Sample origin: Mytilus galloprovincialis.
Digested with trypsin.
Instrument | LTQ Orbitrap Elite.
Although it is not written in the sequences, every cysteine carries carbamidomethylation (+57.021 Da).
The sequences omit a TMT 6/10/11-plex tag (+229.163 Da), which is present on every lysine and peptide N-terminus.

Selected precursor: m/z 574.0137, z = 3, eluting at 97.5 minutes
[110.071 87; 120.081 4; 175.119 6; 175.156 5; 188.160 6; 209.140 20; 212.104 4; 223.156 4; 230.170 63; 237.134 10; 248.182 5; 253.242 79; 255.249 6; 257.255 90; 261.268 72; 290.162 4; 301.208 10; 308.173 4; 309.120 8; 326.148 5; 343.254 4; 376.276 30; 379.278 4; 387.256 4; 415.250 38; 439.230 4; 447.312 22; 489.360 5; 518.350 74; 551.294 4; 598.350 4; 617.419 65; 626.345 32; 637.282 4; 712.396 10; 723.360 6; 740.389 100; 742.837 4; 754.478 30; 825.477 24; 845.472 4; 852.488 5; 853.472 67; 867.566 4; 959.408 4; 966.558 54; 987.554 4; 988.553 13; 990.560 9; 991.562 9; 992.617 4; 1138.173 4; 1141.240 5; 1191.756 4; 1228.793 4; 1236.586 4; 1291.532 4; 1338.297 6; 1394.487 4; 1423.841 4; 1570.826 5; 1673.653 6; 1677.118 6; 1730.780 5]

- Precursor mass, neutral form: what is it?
  Applying (m/z − 1.00728) × 3 yields 1719.019 Da.

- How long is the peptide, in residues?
  Length: 12 residues.

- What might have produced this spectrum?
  {"ANPNNLLHVAAK": "confident"}

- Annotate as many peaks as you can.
  m/z 740.389: b5
m/z 110.071: imm. H
m/z 518.350: y3
m/z 853.472: b6
m/z 617.419: y4
m/z 230.170: intact tag
m/z 966.558: b7
m/z 415.250: b2
m/z 626.345: b4
m/z 754.478: y5
m/z 376.276: y1
m/z 825.477: a6
m/z 447.312: y2
m/z 209.140: int HV-CO
m/z 301.208: b1
m/z 237.134: int HV
m/z 712.396: a5
m/z 723.360: b5-NH3
m/z 326.148: int NPN
m/z 308.173: int HVA
m/z 439.230: int PNNL
m/z 387.256: a2
m/z 867.566: y6
m/z 598.350: a4
m/z 212.104: int NP